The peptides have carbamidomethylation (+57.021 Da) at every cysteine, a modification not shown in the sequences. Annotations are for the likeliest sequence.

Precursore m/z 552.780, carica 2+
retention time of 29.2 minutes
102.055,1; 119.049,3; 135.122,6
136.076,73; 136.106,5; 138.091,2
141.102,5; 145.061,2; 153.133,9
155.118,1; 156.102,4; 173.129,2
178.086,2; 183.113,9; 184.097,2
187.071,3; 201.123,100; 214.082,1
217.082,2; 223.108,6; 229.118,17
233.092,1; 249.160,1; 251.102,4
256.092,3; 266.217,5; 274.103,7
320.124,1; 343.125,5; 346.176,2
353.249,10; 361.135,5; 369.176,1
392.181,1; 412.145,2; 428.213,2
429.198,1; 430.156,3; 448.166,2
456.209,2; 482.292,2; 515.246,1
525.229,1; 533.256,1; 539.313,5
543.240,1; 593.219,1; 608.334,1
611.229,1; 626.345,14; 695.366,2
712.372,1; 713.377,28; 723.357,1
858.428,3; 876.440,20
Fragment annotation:
y1 153.133
y2 266.217
y3 353.249
y4 482.292
y5 539.313
y6 626.345
y7 713.377
y8 876.440
b2 229.118
b3 392.181
y1-H2O 135.122
y1-NH3 136.106
y6-H2O 608.334
y7-H2O 695.366
y8-H2O 858.428
a2 201.123
int SG 145.061
int GE 187.071
int ES 217.082
int YS-CO 223.108
int YS-H2O 233.092
int YS 251.102
int SGE-H2O 256.092
int SGE 274.103
int SSGE 361.135
imm(E) 102.055
imm(Y) 136.076
First choice: DLYSSGESIK[Label:13C(6)] (prob. 99%)
Modified residues: a heavy SILAC label on K10; Matched intensity: 84%; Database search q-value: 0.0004; Residues the ladder does not order: D1-L2

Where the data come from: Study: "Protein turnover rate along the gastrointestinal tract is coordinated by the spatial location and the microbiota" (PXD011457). The sample was taken from Mus musculus. The sample: treatment: germ-free. For digestion, trypsin was used. Fragmentation technique: HCD.